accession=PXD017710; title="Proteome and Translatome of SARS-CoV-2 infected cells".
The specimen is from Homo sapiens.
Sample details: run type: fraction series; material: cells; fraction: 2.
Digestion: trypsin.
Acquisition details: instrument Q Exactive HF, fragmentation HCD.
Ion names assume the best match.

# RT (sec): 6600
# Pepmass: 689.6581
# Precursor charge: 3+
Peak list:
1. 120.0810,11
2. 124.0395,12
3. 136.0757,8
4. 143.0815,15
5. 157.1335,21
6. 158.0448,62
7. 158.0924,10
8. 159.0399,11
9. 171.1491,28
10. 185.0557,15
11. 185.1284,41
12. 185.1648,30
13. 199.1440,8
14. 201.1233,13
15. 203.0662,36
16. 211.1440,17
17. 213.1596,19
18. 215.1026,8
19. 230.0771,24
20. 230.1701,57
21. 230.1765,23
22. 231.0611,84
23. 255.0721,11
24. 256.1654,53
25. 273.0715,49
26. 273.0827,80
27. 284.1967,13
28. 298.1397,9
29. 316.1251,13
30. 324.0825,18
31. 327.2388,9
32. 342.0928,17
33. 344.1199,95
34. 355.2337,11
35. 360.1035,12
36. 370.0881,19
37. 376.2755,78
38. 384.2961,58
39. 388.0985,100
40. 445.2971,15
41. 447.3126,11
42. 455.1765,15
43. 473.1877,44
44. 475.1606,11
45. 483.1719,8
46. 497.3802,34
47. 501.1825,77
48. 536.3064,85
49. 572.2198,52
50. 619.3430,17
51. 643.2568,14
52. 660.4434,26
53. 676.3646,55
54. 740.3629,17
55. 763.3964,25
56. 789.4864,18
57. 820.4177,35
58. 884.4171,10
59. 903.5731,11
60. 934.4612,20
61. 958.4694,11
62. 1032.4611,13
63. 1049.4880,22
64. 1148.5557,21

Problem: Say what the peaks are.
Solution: 376.28 [y1]; 536.31 [y2]; 740.36 [y4]; 884.42 [y6]; 158.04 [b1]; 273.07 [b2]; 388.10 [b3]; 501.18 [b4]; 572.22 [b5]; 643.26 [b6]; 619.34 [y3-CH4SO]; 676.36 [y4-CH4SO]; 763.40 [y5-CH4SO]; 820.42 [y6-CH4SO]; 934.46 [y7-CH4SO]; 1049.49 [y8-CH4SO]; 1148.56 [y9-CH4SO]; 370.09 [b3-H2O]; 483.17 [b4-H2O]; 360.10 [a3]; 473.19 [a4]; 256.17 [IAA internal]; 284.20 [ALV internal]; 316.13 [NGSG internal]; 355.23 [AALV internal]; 230.17 [intact tag]

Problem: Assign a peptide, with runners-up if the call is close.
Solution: {"[Acetyl]-DDDIAALVVDNGSGM[Oxidation]C[Carbamidomethyl]K[TMT6plex]": "99%"}

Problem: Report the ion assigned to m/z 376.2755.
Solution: m/z: 376.2755 | Ion: y1 | Description: the last residue (K), charge 1+